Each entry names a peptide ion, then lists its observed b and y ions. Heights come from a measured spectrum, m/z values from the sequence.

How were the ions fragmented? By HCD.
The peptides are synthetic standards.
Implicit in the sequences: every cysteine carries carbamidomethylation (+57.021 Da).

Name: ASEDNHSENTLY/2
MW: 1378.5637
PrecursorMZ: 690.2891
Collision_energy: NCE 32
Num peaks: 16
159.076 21 b2
182.081 73 y1
295.165 33 y2
403.146 4 b4
435.665 1 b8(2+)
492.686 16 b9(2+)
517.189 4 b5
543.210 42 b10(2+)
599.752 1 b11(2+)
654.248 38 b6
741.280 23 b7
870.322 45 b8
984.365 70 b9
1085.413 100 b10
1092.459 1 y9
1198.497 11 b11

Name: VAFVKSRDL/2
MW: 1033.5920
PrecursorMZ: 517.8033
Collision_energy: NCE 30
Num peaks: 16
132.102 4 y1
171.113 26 b2
309.682 6 y5(2+)
318.181 38 b3
359.216 9 y6(2+)
394.742 4 b7(2+)
403.230 2 y3
417.250 6 b4
432.751 100 y7(2+)
452.256 13 b8(2+)
468.269 66 y8(2+)
490.262 30 y4
618.357 64 y5
717.425 36 y6
864.494 32 y7
935.531 8 y8

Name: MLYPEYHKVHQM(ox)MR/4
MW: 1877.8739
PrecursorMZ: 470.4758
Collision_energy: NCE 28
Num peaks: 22
175.119 2 y1
227.101 5 y3(2+)
245.132 12 b2
359.660 3 y5(2+)
408.195 1 b3
409.194 1 y6(2+)
415.871 3 y9(3+)
453.195 3 y3
458.885 2 y10(3+)
473.241 3 y7(2+)
491.236 100 y11(3+)
541.771 8 y8(2+)
545.590 47 y12(3+)
581.253 3 y4
583.285 4 y13(3+)
623.303 12 y9(2+)
687.824 12 y10(2+)
718.312 4 y5
736.350 50 y11(2+)
817.381 2 y6
817.882 1 y12(2+)
945.476 1 y7

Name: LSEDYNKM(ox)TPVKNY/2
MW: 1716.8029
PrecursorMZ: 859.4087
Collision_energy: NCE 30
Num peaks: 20
182.081 7 y1
201.123 23 b2
296.124 46 y2
424.219 100 y3
445.193 36 b4
608.256 13 b5
620.340 62 y5
637.316 11 y10(2+)
694.829 17 y11(2+)
711.850 15 b12(2+)
721.388 24 y6
759.351 35 y12(2+)
768.872 67 b13(2+)
802.867 34 y13(2+)
850.394 89 b7
868.423 14 y7
997.430 20 b8
1098.477 42 b9
1294.598 34 b11
1422.693 14 b12

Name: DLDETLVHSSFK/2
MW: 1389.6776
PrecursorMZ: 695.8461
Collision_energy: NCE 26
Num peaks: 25
147.113 17 y1
229.118 55 b2
294.181 12 y2
344.145 53 b3
381.213 17 y3
409.232 2 y7(2+)
459.756 8 y8(2+)
468.245 52 y4
473.188 21 b4
524.277 33 y9(2+)
574.235 26 b5
581.791 100 y10(2+)
605.304 95 y5
638.333 39 y11(2+)
687.320 47 b6
704.373 87 y6
786.388 12 b7
817.457 65 y7
918.504 81 y8
923.447 19 b8
1010.479 9 b9
1047.547 42 y9
1097.511 7 b10
1162.574 87 y10
1244.579 10 b11

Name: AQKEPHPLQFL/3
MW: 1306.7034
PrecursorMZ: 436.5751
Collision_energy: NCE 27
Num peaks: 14
110.071 4 H immonium
132.102 52 y1
200.103 31 b2
279.170 19 y2
328.198 4 b3
346.180 7 b6(2+)
394.706 5 b7(2+)
451.248 26 b8(2+)
457.241 11 b4
515.277 100 b9(2+)
588.812 30 b10(2+)
691.352 21 b6
901.489 8 b8
1029.548 5 b9

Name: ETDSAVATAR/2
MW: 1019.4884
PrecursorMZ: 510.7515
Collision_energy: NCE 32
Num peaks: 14
175.119 14 y1
231.098 7 b2
246.156 8 y2
346.124 2 b3
347.204 21 y3
418.241 100 y4
433.157 1 b4
446.230 1 y9(2+)
504.194 1 b5
517.309 96 y5
588.346 51 y6
675.378 45 y7
790.405 64 y8
891.453 6 y9

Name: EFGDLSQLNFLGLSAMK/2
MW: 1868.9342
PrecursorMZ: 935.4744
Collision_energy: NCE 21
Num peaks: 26
147.113 15 y1
278.153 17 y2
349.190 19 y3
436.222 64 y4
449.167 12 b4
549.307 11 y5
562.251 38 b5
606.328 81 y6
611.337 6 y11(2+)
649.283 10 b6
711.395 6 y13(2+)
719.412 39 y7
777.341 21 b7
797.419 19 y15(2+)
866.480 34 y8
870.953 9 y16(2+)
890.425 23 b8
980.523 89 y9
1093.607 67 y10
1151.537 14 b10
1221.666 41 y11
1264.621 12 b11
1308.698 100 y12
1421.782 21 y13
1434.726 13 b13
1593.830 10 y15

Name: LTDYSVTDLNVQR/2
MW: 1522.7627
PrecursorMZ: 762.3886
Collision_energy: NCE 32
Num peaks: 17
175.119 20 y1
215.139 19 b2
303.178 7 y2
330.166 27 b3
402.246 7 y3
493.229 2 b4
516.289 16 y4
580.261 4 b5
629.373 43 y5
679.330 2 b6
744.400 30 y6
845.448 100 y7
944.516 49 y8
1031.548 80 y9
1194.611 26 y10
1309.638 36 y11
1410.686 7 y12

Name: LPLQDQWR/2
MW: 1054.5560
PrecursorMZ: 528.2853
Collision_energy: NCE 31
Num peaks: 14
175.119 4 y1
211.144 22 b2
324.228 2 b3
361.198 3 y2
366.675 1 y5(2+)
423.217 3 y6(2+)
452.287 1 b4
471.743 100 y7(2+)
489.257 13 y3
567.314 2 b5
604.284 21 y4
732.342 53 y5
845.426 47 y6
942.479 20 y7